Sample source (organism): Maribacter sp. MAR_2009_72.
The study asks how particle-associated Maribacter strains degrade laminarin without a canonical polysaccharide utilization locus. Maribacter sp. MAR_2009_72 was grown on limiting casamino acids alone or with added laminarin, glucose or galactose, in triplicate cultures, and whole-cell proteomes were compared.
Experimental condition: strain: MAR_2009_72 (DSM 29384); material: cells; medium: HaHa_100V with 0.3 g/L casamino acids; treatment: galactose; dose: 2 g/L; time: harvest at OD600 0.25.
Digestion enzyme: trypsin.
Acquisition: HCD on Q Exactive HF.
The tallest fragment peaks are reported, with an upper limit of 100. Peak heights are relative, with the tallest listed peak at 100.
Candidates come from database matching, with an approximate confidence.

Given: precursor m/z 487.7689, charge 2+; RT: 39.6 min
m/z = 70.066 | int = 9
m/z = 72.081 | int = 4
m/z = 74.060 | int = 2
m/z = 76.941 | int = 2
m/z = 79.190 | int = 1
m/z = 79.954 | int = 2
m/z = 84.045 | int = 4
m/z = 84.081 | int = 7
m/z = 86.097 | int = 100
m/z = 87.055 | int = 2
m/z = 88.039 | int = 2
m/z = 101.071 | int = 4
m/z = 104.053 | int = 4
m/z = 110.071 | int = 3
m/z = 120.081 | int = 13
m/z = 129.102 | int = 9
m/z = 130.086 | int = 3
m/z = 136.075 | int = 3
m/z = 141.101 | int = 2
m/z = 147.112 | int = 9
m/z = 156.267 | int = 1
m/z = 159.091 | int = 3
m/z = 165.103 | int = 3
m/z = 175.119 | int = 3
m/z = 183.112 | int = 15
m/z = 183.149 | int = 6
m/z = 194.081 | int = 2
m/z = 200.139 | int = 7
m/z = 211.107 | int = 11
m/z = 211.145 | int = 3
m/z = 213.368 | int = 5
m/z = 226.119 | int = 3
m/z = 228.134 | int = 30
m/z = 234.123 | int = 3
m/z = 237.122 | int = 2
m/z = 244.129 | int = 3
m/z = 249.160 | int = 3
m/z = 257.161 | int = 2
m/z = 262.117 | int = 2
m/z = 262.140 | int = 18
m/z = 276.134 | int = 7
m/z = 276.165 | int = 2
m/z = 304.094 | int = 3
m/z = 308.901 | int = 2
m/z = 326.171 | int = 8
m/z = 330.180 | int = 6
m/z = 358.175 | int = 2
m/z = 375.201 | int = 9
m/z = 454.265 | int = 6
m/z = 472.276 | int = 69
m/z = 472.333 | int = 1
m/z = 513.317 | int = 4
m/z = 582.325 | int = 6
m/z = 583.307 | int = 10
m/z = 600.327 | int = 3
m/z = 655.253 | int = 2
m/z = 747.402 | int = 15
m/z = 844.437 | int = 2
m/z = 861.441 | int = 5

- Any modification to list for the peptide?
  No modifications to list.

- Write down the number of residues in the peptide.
  Number of residues: 8.

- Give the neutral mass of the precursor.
  973.523 Da; that is (m/z − 1.00728) times 2.

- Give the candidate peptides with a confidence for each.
  LNFQPIDK
Est. probability: 99%

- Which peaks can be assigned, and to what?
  {"imm. L/I": 86.097, "y4": 472.276, "b2": 228.134, "y2": 262.140, "y6": 747.402, "imm. F": 120.081, "b2-NH3": 211.107, "y5-NH3": 583.307, "imm. P": 70.066, "b3": 375.201, "y1-H2O": 129.102, "y1": 147.112, "internal PID": 326.171, "imm. K-NH3": 84.081, "internal FQ": 276.134, "a2": 200.139, "internal PI-CO": 183.149, "y5-H2O": 582.325, "y4-H2O": 454.265, "y7": 861.441, "imm. Q": 101.071, "imm. Q-NH3": 84.045, "internal NF-CO": 234.123, "internal QP": 226.119, "y1-NH3": 130.086, "internal PI": 211.145, "y2-H2O": 244.129, "imm. D": 88.039, "b3-NH3": 358.175, "imm. N": 87.055, "internal NF": 262.117}

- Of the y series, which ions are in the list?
  y1, y2, y4, y6 and y7.